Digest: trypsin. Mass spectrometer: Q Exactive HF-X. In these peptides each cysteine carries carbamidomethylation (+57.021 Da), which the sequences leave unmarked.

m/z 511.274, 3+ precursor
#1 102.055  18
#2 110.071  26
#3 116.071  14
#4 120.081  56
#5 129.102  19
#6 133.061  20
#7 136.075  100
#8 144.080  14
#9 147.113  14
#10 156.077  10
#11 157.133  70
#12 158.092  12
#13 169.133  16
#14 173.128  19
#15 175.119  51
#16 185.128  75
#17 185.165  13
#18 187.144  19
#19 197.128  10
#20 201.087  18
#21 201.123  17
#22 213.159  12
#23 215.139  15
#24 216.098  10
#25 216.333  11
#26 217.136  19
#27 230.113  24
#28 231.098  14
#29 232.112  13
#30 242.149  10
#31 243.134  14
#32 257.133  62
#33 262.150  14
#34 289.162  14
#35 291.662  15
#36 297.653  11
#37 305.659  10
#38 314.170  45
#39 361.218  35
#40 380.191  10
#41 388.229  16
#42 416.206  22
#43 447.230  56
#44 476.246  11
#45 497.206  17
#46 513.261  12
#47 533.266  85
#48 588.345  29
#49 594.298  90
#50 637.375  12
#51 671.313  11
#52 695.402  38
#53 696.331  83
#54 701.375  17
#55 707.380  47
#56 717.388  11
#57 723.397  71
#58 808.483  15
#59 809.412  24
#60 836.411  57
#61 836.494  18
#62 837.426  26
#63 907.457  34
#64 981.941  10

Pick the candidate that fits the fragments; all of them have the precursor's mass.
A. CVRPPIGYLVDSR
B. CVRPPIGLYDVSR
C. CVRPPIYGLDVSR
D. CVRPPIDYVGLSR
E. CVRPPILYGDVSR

Pick E, CVRPPILYGDVSR. Totals of matched b and y ions: 9 for A, 10 for B, 10 for C, 8 for D and 12 for E.

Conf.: almost certain, 99%
Annotation:
175.119: y1
262.150: y2
361.218: y3
476.246: y4
533.266: y5
696.331: y6
809.412: y7
416.206: b3
513.261: b4
257.133: b4^2
305.659: b5^2
723.397: b6
158.092: y1-NH3
230.113: y4-NH3^2
232.112: a2
695.402: a6
136.075: Imm-Y